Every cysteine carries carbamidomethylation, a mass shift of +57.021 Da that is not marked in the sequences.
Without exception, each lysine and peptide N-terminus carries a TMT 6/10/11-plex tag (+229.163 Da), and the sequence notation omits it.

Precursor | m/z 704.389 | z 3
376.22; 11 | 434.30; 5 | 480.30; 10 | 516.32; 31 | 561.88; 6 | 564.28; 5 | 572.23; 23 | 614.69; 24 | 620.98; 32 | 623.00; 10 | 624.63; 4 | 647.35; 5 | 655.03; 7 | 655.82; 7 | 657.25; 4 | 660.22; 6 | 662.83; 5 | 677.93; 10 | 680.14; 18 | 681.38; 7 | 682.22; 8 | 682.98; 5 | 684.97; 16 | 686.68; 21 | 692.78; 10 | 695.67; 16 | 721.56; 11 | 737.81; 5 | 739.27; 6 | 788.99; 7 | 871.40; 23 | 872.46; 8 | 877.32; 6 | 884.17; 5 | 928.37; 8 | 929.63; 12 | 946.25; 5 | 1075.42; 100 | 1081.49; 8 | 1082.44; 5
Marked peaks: 376.22 [y_1], 434.30 [y_5++], 516.32 [a_3], 572.23 [y_3 or y_7++], 620.98 [y_8++], 623.00 [b_9++], 657.25 [b_4], 686.68 [b_10++], 721.56 [b_11-H3PO4++], 739.27 [y_4], 871.40 [b_6], 872.46 [b_6 isotope], 1081.49 [b_8], 1082.44 [b_8 isotope]
Best candidate: EQGLTLPLYQS[+79.9663]PVK (confident, 99%)
Formula: C88[13C]8H158N19[15N]2O29P; Calculated monoisotopic mass: 2110.1481 Da; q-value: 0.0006; Taxon: Homo sapiens; Neutral mass: 2110.145 Da; Order taken from the database: E1-L4, T5-L6, P7-L8, S11-V13

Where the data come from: Taxon: Homo sapiens. The sample: strain: HEK293T; material: cells; extract: phosphopeptide enrichment (Fe-NTA); fraction: 1. The proteins were cleaved with trypsin. The peptide ions were fragmented by CID; the mass spectrometer was Orbitrap Fusion Lumos. Low-resolution MS/MS; allow 0.5 m/z on fragment masses.